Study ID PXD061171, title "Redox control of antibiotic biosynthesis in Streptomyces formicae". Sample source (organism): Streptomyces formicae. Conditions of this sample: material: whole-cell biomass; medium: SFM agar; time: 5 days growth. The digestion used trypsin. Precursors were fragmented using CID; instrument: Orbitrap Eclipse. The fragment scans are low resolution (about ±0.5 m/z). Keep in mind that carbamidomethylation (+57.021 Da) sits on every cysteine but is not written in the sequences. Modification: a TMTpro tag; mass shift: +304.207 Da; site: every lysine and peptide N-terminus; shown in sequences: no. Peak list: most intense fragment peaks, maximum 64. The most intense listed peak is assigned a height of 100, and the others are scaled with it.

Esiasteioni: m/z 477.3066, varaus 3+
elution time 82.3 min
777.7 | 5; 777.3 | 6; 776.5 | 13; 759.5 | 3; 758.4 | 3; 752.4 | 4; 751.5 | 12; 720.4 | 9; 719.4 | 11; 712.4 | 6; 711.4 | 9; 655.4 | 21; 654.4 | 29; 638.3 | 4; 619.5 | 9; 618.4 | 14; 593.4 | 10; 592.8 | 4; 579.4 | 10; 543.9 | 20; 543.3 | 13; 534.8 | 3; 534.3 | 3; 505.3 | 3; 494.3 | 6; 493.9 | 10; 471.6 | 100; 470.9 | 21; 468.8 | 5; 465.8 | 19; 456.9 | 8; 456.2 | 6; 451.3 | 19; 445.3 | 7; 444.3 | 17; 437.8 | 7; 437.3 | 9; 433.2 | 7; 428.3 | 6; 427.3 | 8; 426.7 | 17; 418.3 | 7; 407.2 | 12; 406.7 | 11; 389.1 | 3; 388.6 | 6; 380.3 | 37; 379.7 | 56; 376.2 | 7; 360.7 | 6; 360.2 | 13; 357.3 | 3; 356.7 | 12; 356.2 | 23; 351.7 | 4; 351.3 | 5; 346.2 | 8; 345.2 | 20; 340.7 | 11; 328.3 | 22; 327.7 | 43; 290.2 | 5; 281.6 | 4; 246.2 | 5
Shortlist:
#1 LSLTGPLVVAR	99%
Calculated monoisotopic mass: 1428.8989 Da
Precursor error: -0.6 ppm
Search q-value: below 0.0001
Species: Streptomyces formicae
Fragment assignments: 246.2 (y2+); 327.7 (y6++); 345.2 (y3+); 356.2 (y7++); 379.7 (b5-H2O++); 407.2 (y8++); 418.3 (b1+); 427.3 (y4-NH3+); 437.3 (b6++); 444.3 (y4+); 471.6 (p-H2O+++); 493.9 (b7++); 505.3 (b2+); 543.3 (b8++); 593.4 (b9++); 618.4 (b3+); 654.4 (y6+); 711.4 (y7+); 719.4 (b4+); 776.5 (b5+); 777.3 (b5+ isotope)